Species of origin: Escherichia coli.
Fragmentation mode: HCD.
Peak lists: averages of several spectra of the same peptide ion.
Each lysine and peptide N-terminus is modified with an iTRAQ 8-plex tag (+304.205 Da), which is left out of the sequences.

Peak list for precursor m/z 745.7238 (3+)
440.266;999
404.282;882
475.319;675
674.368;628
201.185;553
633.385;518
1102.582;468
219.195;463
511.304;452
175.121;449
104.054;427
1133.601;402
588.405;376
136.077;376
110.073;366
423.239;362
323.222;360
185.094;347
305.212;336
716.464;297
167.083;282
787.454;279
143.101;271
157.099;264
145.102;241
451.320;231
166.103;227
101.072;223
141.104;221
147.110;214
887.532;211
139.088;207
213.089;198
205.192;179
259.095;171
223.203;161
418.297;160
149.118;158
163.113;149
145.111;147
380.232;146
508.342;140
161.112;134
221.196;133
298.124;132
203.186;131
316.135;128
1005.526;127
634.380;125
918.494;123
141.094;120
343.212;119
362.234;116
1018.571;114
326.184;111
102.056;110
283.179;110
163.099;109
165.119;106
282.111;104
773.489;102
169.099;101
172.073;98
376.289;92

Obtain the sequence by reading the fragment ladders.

The neutral mass is 2234.150 Da for the 3+ precursor at m/z 745.7238.

Reading from the C-terminal end, the y series starts at water plus a proton (19.018):
y1 175.121: +156.103 = R
y3 343.212: +168.091 = a gap, perhaps A + P
y4 440.266: +97.054 = P
y5 511.304: +71.038 = A
y6 674.368: +163.064 = Y
y7 787.454: +113.086 = L/I
y8 918.494: +131.040 = M
y9 1005.526: +87.032 = S
y10 1102.582: +97.056 = P
Beyond the last y ion, up to the whole peptide (MH+): 1132.57 = residues left unassigned

From the N-terminus, the b series, with one proton (1.007) as its origin:
b1 404.282: +403.275 = V with the terminal +304.21
b2 475.319: +71.037 = A
b3 588.405: +113.086 = L/I
b4 716.464: +128.059 = Q
b5 773.489: +57.025 = G
b6 887.532: +114.043 = N
b7 1018.571: +131.039 = M
b8 1133.601: +115.030 = D

These singly charged ions give only part of the sequence: VALQGNMDPSMLYAP<gap 168.091>R. Leu and Ile weigh the same, so both are written L.

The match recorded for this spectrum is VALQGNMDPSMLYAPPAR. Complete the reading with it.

Gap 168.091 -> PA (168.090)
Its calculated mass is 2234.149 Da, and the precursor gives 2234.150.

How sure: 99%
Fragment annotation: 175.12 y1; 343.21 y3; 440.27 y4; 511.30 y5; 674.37 y6; 787.45 y7; 918.49 y8; 1005.53 y9; 1102.58 y10; 404.28 b1; 475.32 b2; 588.41 b3; 716.46 b4; 773.49 b5; 887.53 b6; 1018.57 b7; 1133.60 b8; 326.18 y3-NH3; 423.24 y4-NH3; 376.29 a1; 141.10 int(AP-CO); 157.10 int(PS-CO); 167.08 int(PS-H2O); 169.10 int(AP); 172.07 int(GN); 185.09 int(PS); 213.09 int(DP); 298.12 int(PSM-H2O); 316.14 int(PSM); 101.07 imm. Q; 104.05 imm. M; 136.08 imm. Y; 305.21 intact tag